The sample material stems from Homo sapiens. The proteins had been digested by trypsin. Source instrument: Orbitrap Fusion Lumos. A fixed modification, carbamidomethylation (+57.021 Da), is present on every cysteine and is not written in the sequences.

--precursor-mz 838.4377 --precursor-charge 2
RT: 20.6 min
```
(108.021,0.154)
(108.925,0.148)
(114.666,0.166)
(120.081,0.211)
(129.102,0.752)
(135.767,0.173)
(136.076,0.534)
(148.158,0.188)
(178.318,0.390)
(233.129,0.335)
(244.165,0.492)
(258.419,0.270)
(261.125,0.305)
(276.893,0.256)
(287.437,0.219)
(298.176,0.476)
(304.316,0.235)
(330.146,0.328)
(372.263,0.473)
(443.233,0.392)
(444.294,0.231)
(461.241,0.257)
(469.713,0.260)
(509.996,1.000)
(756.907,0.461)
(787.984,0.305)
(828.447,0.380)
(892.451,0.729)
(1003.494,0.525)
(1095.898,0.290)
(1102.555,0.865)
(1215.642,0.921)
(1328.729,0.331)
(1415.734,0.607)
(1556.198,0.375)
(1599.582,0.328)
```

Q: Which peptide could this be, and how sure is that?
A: YPSIIVNCVEEKPK (confidence 99%)

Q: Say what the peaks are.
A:
m/z 244.17: y2+
m/z 372.26: y3+
m/z 1003.49: y8+
m/z 1102.56: y9+
m/z 1215.64: y10+
m/z 1328.73: y11+
m/z 1415.73: y12+
m/z 756.91: y13++
m/z 261.13: b2+
m/z 461.24: b4+
m/z 129.10: y1-H2O+
m/z 330.15: b3-H2O+
m/z 443.23: b4-H2O+
m/z 233.13: a2+
m/z 298.18: int. PSI
m/z 136.08: imm Y

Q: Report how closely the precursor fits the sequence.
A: Taking 838.4398 as the calculated m/z, the error equals -2.5 ppm.